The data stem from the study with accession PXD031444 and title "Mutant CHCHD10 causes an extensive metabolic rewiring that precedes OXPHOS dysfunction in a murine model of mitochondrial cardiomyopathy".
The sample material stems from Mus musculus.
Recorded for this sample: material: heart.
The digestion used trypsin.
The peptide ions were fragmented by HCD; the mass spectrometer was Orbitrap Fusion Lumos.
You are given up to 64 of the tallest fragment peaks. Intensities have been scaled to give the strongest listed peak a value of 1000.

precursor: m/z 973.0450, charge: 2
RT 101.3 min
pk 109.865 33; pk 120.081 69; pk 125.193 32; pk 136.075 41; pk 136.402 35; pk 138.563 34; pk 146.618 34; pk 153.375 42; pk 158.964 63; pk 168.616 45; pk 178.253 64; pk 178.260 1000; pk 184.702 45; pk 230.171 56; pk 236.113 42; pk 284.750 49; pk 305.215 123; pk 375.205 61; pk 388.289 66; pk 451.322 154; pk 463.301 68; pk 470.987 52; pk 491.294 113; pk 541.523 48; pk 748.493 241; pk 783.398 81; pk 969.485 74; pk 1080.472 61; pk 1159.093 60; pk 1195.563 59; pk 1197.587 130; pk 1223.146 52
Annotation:
ion	m/z
immonium Y	136.075
tag ion	305.215
y1	451.322
a1	463.301
b1	491.294
y4	748.493
b3	783.398
b4	969.485
b6	1197.587
Candidates, best first: {"[TMTpro]-WYEWLDPSIK[TMTpro]": "very high"}
Chemical formula: C82[13C]14H139N15[15N]4O23 | Theoretical neutral mass: 1944.0642 Da | Mass error: +5.8 ppm | Intensity explained: 33% | Cleavages seen: 5 of 9 | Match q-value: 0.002 | Precursor neutral mass: 1944.075 Da